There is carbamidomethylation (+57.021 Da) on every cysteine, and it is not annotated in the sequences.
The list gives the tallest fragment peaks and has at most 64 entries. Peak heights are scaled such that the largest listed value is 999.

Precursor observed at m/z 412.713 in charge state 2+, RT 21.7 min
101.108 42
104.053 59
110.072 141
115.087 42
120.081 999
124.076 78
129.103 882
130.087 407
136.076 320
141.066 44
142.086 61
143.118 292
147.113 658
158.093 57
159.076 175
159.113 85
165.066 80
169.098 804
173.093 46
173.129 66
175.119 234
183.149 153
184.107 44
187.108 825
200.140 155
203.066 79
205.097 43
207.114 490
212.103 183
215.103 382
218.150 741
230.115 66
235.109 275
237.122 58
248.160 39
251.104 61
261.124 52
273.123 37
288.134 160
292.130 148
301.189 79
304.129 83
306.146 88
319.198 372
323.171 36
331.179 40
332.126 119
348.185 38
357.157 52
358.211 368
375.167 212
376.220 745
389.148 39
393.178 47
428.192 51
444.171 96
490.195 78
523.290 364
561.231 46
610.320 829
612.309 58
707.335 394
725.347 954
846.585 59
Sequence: VDSFGTAK 99%
PTMs: none; Molecular formula: C36H57N9O13; Calculated mass: 823.4076 Da; Bonds covered: 7 of 7; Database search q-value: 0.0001; Protein match: S-adenosylmethionine synthase (metK, A0AA87NRU6); Position in protein: 319-326; Neutral mass: 823.411 Da
Marked peaks:
101.108 42 imm K
104.053 59 unknown
110.072 141 unknown
115.087 42 unknown
120.081 999 imm F
124.076 78 unknown
129.103 882 y1-H2O
130.087 407 y1-NH3
136.076 320 unknown
141.066 44 int. GT-H2O
142.086 61 unknown
143.118 292 unknown
147.113 658 y1
158.093 57 unknown
159.076 175 int. GT
159.113 85 unknown
165.066 80 unknown
169.098 804 unknown
173.093 46 int. TA
173.129 66 unknown
175.119 234 unknown
183.149 153 unknown
184.107 44 unknown
187.108 825 a2
200.140 155 y2-H2O
203.066 79 int. DS
205.097 43 int. FG
207.114 490 int. SF-CO
212.103 183 int. GTA-H2O
215.103 382 b2
218.150 741 y2
230.115 66 int. GTA
235.109 275 int. SF
237.122 58 unknown
248.160 39 unknown
251.104 61 unknown
261.124 52 unknown
273.123 37 unknown
288.134 160 int. FGT-H2O
292.130 148 int. SFG
301.189 79 y3-H2O
304.129 83 unknown
306.146 88 int. FGT
319.198 372 y3
323.171 36 unknown
331.179 40 unknown
332.126 119 unknown
348.185 38 unknown
357.157 52 unknown
358.211 368 y4-H2O
375.167 212 unknown
376.220 745 y4
389.148 39 unknown
393.178 47 int. SFGT
428.192 51 unknown
444.171 96 unknown
490.195 78 unknown
523.290 364 y5
561.231 46 unknown
610.320 829 y6
612.309 58 unknown
707.335 394 y7-H2O
725.347 954 y7
846.585 59 unknown

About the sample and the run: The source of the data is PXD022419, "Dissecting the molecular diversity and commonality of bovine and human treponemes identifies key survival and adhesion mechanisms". Experimental condition: material: cell pellet. Peptides were produced with trypsin as the protease. Analysis was carried out on Q Exactive.